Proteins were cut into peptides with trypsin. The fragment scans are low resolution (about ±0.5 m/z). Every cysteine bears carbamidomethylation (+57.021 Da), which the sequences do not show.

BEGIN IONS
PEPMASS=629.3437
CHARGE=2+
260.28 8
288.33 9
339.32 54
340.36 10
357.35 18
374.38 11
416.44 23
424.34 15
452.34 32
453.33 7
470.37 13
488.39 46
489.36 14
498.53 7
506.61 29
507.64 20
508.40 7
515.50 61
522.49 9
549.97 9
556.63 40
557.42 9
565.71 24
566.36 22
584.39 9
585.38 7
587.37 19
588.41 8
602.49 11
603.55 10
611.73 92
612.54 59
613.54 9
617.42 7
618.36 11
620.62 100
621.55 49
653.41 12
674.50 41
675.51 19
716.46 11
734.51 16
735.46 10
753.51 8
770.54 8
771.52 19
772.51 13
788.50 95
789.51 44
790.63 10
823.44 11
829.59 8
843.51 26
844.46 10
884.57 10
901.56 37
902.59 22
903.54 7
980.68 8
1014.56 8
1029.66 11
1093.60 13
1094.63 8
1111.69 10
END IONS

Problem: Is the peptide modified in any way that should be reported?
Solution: None to report.

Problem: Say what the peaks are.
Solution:
260.28: y2 +LK
416.44: y3 +R
674.50: y5 +EE
788.50: y6 +N
901.56: y7 +I
1014.56: y8 +L
357.35: b3 +ENL
470.37: b4 +I
584.39: b5 +N
1111.69: b9
556.63: b9^2
770.54: y6-H2O
771.52: y6-NH3
884.57: y7-NH3
339.32: b3-H2O
452.34: b4-H2O
566.36: b5-H2O
980.68: b8-H2O
1093.60: b9-H2O
620.62: prec-H2O^2
675.51: y5 M+1
789.51: y6 M+1
902.59: y7 M+1

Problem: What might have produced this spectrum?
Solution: ENLINEERLK
Certainty: 0.99
Alternative assignments: nothing close

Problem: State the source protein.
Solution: DNA replication licensing factor MCM4 (CGI_10015825, K1REG6), residues 266 to 275.

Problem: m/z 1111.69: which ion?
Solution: You are looking at b9 at m/z 1111.69, which corresponds to the first 9 residues (ENLINEERL), charge 1+.